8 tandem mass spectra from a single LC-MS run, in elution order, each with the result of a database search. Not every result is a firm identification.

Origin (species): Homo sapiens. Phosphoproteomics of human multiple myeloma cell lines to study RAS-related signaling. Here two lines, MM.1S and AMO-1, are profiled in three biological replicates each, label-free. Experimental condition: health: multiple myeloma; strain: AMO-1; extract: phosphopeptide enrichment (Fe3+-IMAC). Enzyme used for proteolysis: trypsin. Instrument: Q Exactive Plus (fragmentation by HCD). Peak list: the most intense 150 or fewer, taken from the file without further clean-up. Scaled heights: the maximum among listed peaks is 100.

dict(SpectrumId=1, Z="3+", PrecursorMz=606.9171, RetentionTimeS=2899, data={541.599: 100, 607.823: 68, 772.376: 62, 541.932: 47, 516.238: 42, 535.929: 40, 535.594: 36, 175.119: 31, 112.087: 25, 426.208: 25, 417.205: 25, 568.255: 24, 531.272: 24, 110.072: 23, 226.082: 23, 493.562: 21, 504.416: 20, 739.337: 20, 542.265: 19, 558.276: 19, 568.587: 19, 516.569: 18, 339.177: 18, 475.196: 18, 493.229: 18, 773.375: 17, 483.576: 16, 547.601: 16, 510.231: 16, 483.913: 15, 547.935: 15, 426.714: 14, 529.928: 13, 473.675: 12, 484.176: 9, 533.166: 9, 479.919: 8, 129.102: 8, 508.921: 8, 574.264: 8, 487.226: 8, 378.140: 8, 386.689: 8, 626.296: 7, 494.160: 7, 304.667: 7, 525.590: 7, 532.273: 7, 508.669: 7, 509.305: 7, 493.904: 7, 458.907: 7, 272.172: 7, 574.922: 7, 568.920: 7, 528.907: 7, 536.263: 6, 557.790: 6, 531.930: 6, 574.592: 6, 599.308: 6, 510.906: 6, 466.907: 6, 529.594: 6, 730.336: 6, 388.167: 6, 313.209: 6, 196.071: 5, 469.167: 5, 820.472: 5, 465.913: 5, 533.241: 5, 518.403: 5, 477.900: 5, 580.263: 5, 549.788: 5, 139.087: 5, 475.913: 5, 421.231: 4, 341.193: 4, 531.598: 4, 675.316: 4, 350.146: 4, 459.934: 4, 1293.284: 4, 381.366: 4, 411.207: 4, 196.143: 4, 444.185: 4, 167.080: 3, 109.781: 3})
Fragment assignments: {"175.119": "y1", "531.272": "y4", "675.316": "y6", "772.376": "y7", "386.689": "y7(2+)", "626.296": "y10(2+)", "739.337": "y12(2+)", "493.229": "y12(3+)", "730.336": "y12-H2O(2+)", "475.196": "b8-H3PO4(2+)", "574.264": "prec-H3PO4(3+)", "112.087": "Imm-R-NH3", "493.562": "y12(3+) 13C", "532.273": "y4 13C", "773.375": "y7 13C"}
Call: SSS(ph)PERRS(ph)PGSPVC(cam)R
Conf.: weak, 40%
Close rivals: S(ph)SSPERRS(ph)PGSPVC(cam)R, weak, 40%; SS(ph)SPERRS(ph)PGSPVC(cam)R, very weak, 10%

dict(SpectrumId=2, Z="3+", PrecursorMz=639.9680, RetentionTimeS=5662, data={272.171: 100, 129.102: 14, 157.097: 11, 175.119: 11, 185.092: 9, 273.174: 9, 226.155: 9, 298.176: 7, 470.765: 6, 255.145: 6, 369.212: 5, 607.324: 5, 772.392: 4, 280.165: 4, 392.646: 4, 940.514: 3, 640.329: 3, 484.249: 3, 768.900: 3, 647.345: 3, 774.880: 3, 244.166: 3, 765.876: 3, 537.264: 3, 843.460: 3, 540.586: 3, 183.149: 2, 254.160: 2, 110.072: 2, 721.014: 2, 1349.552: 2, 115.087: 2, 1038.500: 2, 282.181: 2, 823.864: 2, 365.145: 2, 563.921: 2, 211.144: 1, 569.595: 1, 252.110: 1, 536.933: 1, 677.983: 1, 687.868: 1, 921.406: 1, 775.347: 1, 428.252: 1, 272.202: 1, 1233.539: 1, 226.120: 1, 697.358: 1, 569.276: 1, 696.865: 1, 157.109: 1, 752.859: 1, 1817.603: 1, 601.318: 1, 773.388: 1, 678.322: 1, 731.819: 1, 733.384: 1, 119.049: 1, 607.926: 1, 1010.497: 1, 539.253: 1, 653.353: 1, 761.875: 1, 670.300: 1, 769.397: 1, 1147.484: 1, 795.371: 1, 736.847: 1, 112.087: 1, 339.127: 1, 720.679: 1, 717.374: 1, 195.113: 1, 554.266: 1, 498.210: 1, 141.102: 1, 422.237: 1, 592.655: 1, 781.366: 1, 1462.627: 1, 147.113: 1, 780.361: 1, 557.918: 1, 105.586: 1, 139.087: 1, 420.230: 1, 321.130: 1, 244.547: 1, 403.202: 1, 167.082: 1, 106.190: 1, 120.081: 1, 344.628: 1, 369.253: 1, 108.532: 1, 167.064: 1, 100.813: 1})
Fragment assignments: {"175.119": "y1", "272.171": "y2", "484.249": "y4", "775.347": "y14(2+)", "185.092": "b2", "298.176": "b3", "369.212": "b4", "1038.500": "b11", "823.864": "b16(2+)", "157.109": "y1-H2O", "254.160": "y2-H2O", "255.145": "y2-NH3", "761.875": "y15-H3PO4(2+)", "167.082": "b2-H2O", "280.165": "b3-H2O", "569.276": "b6-H2O", "774.880": "b16-H3PO4(2+)", "157.097": "a2", "183.149": "internal PL-CO", "211.144": "internal PL", "282.181": "internal PLA", "403.202": "internal LAMS", "110.072": "Imm-H", "112.087": "Imm-R-NH3", "273.174": "y2 13C"}
Call: SPLAMSHASGVKTS(ph)PDPR
Conf.: moderate, 70%
Close rivals: SPLAMSHASGVKT(ph)SPDPR, very weak, 15%

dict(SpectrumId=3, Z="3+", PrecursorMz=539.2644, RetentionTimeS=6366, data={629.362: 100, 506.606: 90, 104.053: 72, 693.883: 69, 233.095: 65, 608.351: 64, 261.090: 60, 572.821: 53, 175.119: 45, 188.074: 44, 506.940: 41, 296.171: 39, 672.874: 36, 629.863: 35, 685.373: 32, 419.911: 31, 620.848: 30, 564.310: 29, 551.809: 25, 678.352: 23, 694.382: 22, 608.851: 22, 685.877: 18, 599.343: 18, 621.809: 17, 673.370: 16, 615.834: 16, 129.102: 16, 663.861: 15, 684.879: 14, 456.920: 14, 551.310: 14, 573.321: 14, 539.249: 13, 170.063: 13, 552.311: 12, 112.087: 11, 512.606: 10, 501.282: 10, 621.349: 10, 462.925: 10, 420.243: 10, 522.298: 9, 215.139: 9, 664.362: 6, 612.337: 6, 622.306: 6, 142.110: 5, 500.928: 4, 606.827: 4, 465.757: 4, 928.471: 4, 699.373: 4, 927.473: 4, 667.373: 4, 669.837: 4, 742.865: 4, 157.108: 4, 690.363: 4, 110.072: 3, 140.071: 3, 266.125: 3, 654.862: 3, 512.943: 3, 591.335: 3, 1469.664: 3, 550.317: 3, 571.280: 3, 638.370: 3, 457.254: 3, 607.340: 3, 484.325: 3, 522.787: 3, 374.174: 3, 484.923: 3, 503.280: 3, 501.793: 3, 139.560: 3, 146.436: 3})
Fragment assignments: {"175.119": "y1", "591.335": "y4", "296.171": "y4(2+)", "571.280": "y8(2+)", "621.809": "y9(2+)", "678.352": "y10(2+)", "742.865": "y11(2+)", "261.090": "b2", "374.174": "b3", "157.108": "y1-H2O", "465.757": "y7-H3PO4(2+)", "522.298": "y8-H3PO4(2+)", "572.821": "y9-H3PO4(2+)", "629.362": "y10-H3PO4(2+)", "669.837": "y10-NH3(2+)", "693.883": "y11-H3PO4(2+)", "927.473": "b8-H3PO4", "233.095": "a2", "506.606": "prec-H3PO4(3+)", "215.139": "internal IT", "484.325": "internal ITIR", "104.053": "Imm-M", "112.087": "Imm-R-NH3", "506.940": "prec-H3PO4(3+) 13C", "573.321": "y9-H3PO4(2+) 13C", "622.306": "y9(2+) 13C", "629.863": "y10-H3PO4(2+) 13C", "694.382": "y11-H3PO4(2+) 13C", "928.471": "b8-H3PO4 13C"}
Call: MEITIRNS(ph)PYRR
Conf.: very strong, 99%
Elemental formula: C65H111N22O22PS | Theoretical neutral mass: 1614.7702 Da | Explained intensity: 57%

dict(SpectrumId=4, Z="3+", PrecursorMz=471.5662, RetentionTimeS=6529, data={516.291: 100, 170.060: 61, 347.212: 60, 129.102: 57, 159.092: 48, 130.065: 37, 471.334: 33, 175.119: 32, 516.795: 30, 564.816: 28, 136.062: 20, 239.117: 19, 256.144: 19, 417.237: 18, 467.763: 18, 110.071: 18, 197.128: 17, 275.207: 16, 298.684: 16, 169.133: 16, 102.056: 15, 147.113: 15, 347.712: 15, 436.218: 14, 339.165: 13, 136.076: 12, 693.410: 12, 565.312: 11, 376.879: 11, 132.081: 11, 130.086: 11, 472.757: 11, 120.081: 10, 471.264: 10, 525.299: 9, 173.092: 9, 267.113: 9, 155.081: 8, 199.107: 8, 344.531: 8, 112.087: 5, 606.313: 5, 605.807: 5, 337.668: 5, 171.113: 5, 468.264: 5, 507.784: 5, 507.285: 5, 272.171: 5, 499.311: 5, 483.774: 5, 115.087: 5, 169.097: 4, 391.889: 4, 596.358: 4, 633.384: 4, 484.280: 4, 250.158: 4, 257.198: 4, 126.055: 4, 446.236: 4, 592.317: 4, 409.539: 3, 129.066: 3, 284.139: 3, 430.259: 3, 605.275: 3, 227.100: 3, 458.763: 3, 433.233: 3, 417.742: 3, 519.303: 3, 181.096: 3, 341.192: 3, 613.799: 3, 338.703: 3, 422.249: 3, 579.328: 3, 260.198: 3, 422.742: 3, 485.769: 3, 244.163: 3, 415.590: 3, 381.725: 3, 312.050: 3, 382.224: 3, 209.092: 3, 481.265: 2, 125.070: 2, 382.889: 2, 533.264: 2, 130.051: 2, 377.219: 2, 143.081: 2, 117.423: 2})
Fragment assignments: {"175.119": "y1", "499.311": "y4", "250.158": "y4(2+)", "596.358": "y5", "298.684": "y5(2+)", "693.410": "y6", "347.212": "y6(2+)", "613.799": "y11(2+)", "409.539": "y11(3+)", "284.139": "b2", "579.328": "y5-NH3", "338.703": "y6-NH3(2+)", "381.725": "y7-H3PO4(2+)", "417.237": "y8-H3PO4(2+)", "467.763": "y9-H3PO4(2+)", "516.291": "y10-H3PO4(2+)", "564.816": "y11-H3PO4(2+)", "256.144": "a2", "422.249": "internal PPAR", "519.303": "internal PPPAR", "112.087": "Imm-R-NH3", "159.092": "Imm-W", "347.712": "y6(2+) 13C", "382.224": "y7-H3PO4(2+) 13C", "417.742": "y8-H3PO4(2+) 13C", "468.264": "y9-H3PO4(2+) 13C", "516.795": "y10-H3PO4(2+) 13C"}
Call: WPPTAS(ph)PPPARR
Conf.: very strong, 98%
Elemental formula: C61H94N19O18P | Theoretical neutral mass: 1411.6762 Da | Explained intensity: 42%

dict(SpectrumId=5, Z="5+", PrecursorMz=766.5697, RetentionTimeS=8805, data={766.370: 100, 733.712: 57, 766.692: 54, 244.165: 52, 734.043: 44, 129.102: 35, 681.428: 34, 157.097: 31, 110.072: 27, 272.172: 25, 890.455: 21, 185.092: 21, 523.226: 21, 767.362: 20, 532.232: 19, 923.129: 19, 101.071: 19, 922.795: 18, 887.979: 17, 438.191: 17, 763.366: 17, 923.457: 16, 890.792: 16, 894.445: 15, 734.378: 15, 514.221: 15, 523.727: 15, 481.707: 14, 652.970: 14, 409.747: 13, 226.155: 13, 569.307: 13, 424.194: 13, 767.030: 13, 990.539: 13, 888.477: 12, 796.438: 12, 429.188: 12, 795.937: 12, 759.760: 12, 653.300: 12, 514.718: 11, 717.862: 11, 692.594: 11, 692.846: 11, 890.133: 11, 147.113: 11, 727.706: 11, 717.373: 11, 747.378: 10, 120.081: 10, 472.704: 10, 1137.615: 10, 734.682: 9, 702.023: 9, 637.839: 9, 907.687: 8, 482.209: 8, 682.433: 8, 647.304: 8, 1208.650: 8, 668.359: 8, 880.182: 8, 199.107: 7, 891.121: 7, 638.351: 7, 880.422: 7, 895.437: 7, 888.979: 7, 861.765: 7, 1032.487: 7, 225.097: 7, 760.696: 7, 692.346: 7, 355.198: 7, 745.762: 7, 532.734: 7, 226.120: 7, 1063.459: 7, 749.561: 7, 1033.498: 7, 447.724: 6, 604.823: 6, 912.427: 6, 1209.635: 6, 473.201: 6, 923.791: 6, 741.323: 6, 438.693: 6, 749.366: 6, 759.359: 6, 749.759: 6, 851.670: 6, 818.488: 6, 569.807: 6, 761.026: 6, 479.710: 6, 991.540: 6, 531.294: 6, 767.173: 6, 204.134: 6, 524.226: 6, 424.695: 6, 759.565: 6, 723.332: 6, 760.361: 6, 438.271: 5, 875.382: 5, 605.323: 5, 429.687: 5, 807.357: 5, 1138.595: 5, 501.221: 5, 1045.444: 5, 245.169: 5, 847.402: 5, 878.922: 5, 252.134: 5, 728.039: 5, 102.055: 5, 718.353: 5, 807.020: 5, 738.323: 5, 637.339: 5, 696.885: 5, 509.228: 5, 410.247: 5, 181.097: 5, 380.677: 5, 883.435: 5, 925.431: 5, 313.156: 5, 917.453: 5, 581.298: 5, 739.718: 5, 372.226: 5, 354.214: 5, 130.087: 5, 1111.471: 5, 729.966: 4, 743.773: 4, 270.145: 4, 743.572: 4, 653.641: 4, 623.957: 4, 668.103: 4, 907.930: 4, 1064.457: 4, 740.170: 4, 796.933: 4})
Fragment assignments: {"147.113": "y1", "244.165": "y2", "372.226": "y3", "681.428": "y6", "818.488": "y7", "409.747": "y7(2+)", "990.539": "y9", "1137.615": "y10", "569.307": "y10(2+)", "1208.650": "y11", "604.823": "y11(2+)", "696.885": "y13(2+)", "795.937": "y15(2+)", "887.979": "y17(2+)", "718.353": "y20(3+)", "890.455": "y25(3+)", "922.795": "y26(3+)", "185.092": "b2", "313.156": "b3", "514.221": "b5", "738.323": "b7", "875.382": "b8", "438.191": "b8(2+)", "481.707": "b9(2+)", "1063.459": "b10", "532.232": "b10(2+)", "129.102": "y1-H2O", "130.087": "y1-NH3", "226.155": "y2-H2O", "354.214": "y3-H2O", "355.198": "y3-NH3", "429.188": "b8-H2O(2+)", "472.704": "b9-H2O(2+)", "1045.444": "b10-H2O", "523.226": "b10-H2O(2+)", "1111.471": "b21-NH3(2+)", "157.097": "a2", "181.097": "internal TP-H2O", "199.107": "internal TP", "225.097": "internal SH", "226.120": "internal PQ", "252.134": "internal PTA-H2O", "270.145": "internal PTA", "438.271": "internal PIVQ", "101.071": "Imm-Q", "110.072": "Imm-H", "120.081": "Imm-F", "245.169": "y2 13C", "410.247": "y7(2+) 13C", "429.687": "b8-H2O(2+) 13C", "438.693": "b8(2+) 13C", "473.201": "b9-H2O(2+) 13C", "482.209": "b9(2+) 13C", "523.727": "b10-H2O(2+) 13C", "524.226": "b10-H2O(2+) 13C2", "532.734": "b10(2+) 13C", "569.807": "y10(2+) 13C", "605.323": "y11(2+) 13C", "682.433": "y6 13C", "796.438": "y15(2+) 13C", "888.477": "y17(2+) 13C", "888.979": "y17(2+) 13C2", "890.792": "y25(3+) 13C", "891.121": "y25(3+) 13C2", "923.129": "y26(3+) 13C", "923.457": "y26(3+) 13C2", "923.791": "y26(3+) 13C3", "991.540": "y9 13C", "1064.457": "b10 13C"}
Call: SPQNSHSHSTPSSSVRPNS(ph)PSPTALAFGDHPIVQPK
Conf.: weak, 55%
Close rivals: SPQNSHSHSTPS(ph)SSVRPNSPSPTALAFGDHPIVQPK, very weak, 15%; SPQNSHSHSTPSS(ph)SVRPNSPSPTALAFGDHPIVQPK, very weak, 15%; SPQNSHSHSTPSSS(ph)VRPNSPSPTALAFGDHPIVQPK, very weak, 10%

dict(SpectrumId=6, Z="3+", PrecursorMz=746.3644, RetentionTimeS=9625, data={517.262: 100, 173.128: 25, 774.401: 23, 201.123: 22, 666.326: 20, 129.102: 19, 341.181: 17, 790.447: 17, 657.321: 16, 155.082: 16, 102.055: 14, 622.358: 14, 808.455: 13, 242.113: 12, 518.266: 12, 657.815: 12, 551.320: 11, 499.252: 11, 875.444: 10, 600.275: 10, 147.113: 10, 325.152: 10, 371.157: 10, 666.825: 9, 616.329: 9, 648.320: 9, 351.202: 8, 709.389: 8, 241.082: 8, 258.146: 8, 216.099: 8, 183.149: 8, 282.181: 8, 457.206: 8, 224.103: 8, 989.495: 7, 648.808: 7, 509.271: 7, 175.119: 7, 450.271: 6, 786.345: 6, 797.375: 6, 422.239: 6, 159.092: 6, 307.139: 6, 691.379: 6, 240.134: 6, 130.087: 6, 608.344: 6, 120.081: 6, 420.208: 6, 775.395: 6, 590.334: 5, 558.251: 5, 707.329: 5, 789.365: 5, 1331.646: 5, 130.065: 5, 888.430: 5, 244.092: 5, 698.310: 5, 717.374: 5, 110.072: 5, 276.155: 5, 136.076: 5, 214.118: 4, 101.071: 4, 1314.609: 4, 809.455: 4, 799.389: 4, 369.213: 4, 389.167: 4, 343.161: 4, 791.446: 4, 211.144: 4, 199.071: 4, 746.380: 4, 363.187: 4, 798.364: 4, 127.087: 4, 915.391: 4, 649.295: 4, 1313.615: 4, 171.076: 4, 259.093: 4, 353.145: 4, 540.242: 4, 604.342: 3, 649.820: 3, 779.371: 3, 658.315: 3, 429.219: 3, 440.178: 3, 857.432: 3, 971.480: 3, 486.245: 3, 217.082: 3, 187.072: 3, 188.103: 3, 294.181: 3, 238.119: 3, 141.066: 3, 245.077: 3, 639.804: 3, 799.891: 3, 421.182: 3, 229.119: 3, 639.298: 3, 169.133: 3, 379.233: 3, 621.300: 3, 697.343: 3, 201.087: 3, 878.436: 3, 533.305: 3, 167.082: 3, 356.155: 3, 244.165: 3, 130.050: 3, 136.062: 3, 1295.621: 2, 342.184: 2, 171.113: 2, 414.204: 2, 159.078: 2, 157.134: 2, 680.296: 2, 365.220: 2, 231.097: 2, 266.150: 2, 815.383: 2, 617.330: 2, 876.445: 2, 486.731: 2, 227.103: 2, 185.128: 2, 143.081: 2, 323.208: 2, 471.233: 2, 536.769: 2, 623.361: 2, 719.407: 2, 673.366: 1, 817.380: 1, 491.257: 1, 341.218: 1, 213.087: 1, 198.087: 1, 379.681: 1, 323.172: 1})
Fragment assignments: {"147.113": "y1", "276.155": "y2", "363.187": "y3", "420.208": "y4", "517.262": "y5", "616.329": "y6", "717.374": "y7", "774.401": "y8", "875.444": "y9", "989.495": "y10", "1331.646": "y14", "666.326": "y14(2+)", "201.123": "b2", "258.146": "b3", "649.295": "b6", "129.102": "y1-H2O", "130.087": "y1-NH3", "499.252": "y5-H2O", "857.432": "y9-H2O", "429.219": "y9-H2O(2+)", "971.480": "y10-H2O", "486.245": "y10-H2O(2+)", "486.731": "y10-NH3(2+)", "536.769": "y11-H2O(2+)", "1314.609": "y14-NH3", "657.321": "y14-H2O(2+)", "240.134": "b3-H2O", "341.181": "b4-H3PO4", "551.320": "b6-H3PO4", "622.358": "b7-H3PO4", "709.389": "b8-H3PO4", "808.455": "b9-H3PO4", "888.430": "b9-H2O", "173.128": "a2", "621.300": "a6", "127.087": "internal PG-CO", "141.066": "internal AS-H2O", "155.082": "internal PG", "157.134": "internal IA-CO", "159.078": "internal AS", "183.149": "internal PI-CO", "185.128": "internal IA", "188.103": "internal TN-CO", "198.087": "internal TN-H2O", "199.071": "internal SE-H2O", "211.144": "internal PI", "216.099": "internal TN", "217.082": "internal SE", "224.103": "internal PGS-H2O", "242.113": "internal PGS", "282.181": "internal PIA", "343.161": "internal PGST", "369.213": "internal PIAS", "371.157": "internal PGSE", "457.206": "internal PGSTN", "558.251": "internal PGSTNT", "102.055": "Imm-E", "342.184": "b4-H3PO4 13C", "518.266": "y5 13C", "617.330": "y6 13C", "623.361": "b7-H3PO4 13C", "666.825": "y14(2+) 13C", "809.455": "b9-H3PO4 13C", "876.445": "y9 13C"}
Call: TVGT(ph)PIASVPGSTNTGTVPGSEK
Conf.: very strong, 98%
Elemental formula: C91H154N25O38P | Theoretical neutral mass: 2236.0624 Da | Explained intensity: 62%

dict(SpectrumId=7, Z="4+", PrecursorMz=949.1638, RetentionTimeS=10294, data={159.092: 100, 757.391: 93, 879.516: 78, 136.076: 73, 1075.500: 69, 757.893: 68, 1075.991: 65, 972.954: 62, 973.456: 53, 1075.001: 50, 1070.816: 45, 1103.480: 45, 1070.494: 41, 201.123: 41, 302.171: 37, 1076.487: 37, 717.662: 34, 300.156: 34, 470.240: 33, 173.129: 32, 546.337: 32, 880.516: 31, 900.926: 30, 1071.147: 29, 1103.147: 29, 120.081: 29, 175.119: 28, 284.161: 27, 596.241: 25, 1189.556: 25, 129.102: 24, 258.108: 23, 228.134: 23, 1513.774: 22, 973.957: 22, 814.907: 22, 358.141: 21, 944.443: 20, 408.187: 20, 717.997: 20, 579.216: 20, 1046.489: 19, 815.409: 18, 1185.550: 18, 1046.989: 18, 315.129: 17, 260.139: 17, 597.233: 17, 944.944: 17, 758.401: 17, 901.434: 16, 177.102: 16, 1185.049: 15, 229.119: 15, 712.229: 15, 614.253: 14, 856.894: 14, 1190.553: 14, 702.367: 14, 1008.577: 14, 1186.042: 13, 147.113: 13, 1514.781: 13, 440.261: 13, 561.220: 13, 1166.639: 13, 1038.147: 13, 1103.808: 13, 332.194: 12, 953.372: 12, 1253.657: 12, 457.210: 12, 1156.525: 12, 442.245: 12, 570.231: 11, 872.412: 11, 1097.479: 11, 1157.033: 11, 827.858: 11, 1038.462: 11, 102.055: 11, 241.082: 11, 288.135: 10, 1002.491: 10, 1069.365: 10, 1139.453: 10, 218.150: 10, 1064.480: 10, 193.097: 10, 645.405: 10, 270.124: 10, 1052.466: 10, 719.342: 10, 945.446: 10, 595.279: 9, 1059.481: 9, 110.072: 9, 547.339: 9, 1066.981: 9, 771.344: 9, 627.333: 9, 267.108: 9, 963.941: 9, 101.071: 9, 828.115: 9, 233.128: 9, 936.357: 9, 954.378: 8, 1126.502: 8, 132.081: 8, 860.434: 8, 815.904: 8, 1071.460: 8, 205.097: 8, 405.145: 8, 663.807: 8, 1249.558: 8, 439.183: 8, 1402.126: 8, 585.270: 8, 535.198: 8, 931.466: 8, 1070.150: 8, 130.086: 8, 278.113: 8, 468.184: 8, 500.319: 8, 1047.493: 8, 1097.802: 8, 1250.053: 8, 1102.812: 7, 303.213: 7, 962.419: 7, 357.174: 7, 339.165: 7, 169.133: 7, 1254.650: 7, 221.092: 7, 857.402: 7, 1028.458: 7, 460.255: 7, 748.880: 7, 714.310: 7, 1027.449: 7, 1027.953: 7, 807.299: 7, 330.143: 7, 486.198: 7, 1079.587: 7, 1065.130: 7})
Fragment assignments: {"175.119": "y1", "303.213": "y2", "546.337": "y5", "645.405": "y6", "879.516": "y8", "440.261": "y8(2+)", "1079.587": "y10", "1166.639": "y11", "1253.657": "y12", "627.333": "y12(2+)", "1513.774": "y14", "757.391": "y14(2+)", "814.907": "y15(2+)", "872.412": "y16(2+)", "900.926": "y17(2+)", "944.443": "y18(2+)", "972.954": "y19(2+)", "1046.489": "y20(2+)", "1075.001": "y21(2+)", "1156.525": "y22(2+)", "1185.049": "y23(2+)", "1249.558": "y24(2+)", "712.229": "b7", "1069.365": "b10", "748.880": "y14-NH3(2+)", "963.941": "y19-H2O(2+)", "486.198": "b6-H3PO4", "614.253": "b7-H3PO4", "101.071": "a1", "278.113": "internal GYG", "315.129": "internal QEG", "339.165": "internal EVQ-H2O", "357.174": "internal EVQ", "358.141": "internal PME", "457.210": "internal PMEV", "585.270": "internal PMEVQ", "714.310": "internal PMEVQE", "102.055": "Imm-E", "110.072": "Imm-H", "120.081": "Imm-F", "136.076": "Imm-Y", "547.339": "y5 13C", "757.893": "y14(2+) 13C", "758.401": "y14(2+) 13C2", "815.409": "y15(2+) 13C", "815.904": "y15(2+) 13C2", "880.516": "y8 13C", "901.434": "y17(2+) 13C", "944.944": "y18(2+) 13C", "945.446": "y18(2+) 13C2", "973.456": "y19(2+) 13C", "973.957": "y19(2+) 13C2", "1046.989": "y20(2+) 13C", "1047.493": "y20(2+) 13C2", "1075.500": "y21(2+) 13C", "1157.033": "y22(2+) 13C", "1185.550": "y23(2+) 13C", "1186.042": "y23(2+) 13C2", "1250.053": "y24(2+) 13C", "1254.650": "y12 13C", "1514.781": "y14 13C"}
Call: QGS(ph)GSSQPMEVQEGYGFGSGDDPYSSAEPHVSGVKR
Conf.: very weak, 35%
Close rivals: QGSGS(ph)SQPMEVQEGYGFGSGDDPYSSAEPHVSGVKR, very weak, 35%; QGSGSS(ph)QPMEVQEGYGFGSGDDPYSSAEPHVSGVKR, very weak, 20%

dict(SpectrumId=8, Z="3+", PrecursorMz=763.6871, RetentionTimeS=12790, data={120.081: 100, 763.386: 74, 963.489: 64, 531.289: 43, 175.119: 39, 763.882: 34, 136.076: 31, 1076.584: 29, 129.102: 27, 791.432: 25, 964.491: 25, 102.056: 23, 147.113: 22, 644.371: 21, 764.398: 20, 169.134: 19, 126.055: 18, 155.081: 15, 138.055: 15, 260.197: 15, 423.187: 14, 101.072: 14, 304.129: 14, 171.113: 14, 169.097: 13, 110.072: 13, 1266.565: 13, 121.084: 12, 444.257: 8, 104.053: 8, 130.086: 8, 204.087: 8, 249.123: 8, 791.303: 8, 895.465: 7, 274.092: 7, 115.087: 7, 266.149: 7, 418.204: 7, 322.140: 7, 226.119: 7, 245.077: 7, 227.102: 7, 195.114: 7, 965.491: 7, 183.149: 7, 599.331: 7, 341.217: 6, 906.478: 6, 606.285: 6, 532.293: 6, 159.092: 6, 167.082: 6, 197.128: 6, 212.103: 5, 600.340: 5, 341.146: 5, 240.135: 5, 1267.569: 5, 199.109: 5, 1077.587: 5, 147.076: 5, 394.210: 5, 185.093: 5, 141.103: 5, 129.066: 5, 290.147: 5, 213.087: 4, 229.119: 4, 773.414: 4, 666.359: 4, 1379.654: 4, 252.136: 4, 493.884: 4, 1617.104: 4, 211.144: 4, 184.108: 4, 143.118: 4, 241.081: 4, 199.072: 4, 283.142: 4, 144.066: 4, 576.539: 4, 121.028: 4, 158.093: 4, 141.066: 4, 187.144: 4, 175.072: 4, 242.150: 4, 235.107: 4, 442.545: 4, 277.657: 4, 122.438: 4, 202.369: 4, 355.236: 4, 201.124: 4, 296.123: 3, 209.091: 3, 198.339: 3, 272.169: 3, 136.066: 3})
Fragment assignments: {"175.119": "y1", "290.147": "y2", "418.204": "y3", "531.289": "y4", "266.149": "y4(2+)", "644.371": "y5", "791.432": "y6", "906.478": "y7", "963.489": "y8", "1076.584": "y9", "175.072": "b2", "322.140": "b3", "423.187": "b4", "158.093": "y1-NH3", "304.129": "b3-H2O", "147.076": "a2", "143.118": "internal IG-CO", "167.082": "internal PS-H2O", "171.113": "internal IG", "185.093": "internal PS", "199.109": "internal TP", "209.091": "internal PE-H2O", "227.102": "internal PE", "235.107": "internal SF", "242.150": "internal LQ", "249.123": "internal FT", "341.146": "internal PEN", "355.236": "internal LLQ", "101.072": "Imm-Q", "102.056": "Imm-E", "120.081": "Imm-F", "121.084": "Imm-F 13C", "532.293": "y4 13C", "964.491": "y8 13C", "965.491": "y8 13C2", "1077.587": "y9 13C"}
Call: SSFTPSS(ph)PENVIGDFLLQDR
Conf.: moderate, 70%
Close rivals: SSFTPS(ph)SPENVIGDFLLQDR, very weak, 30%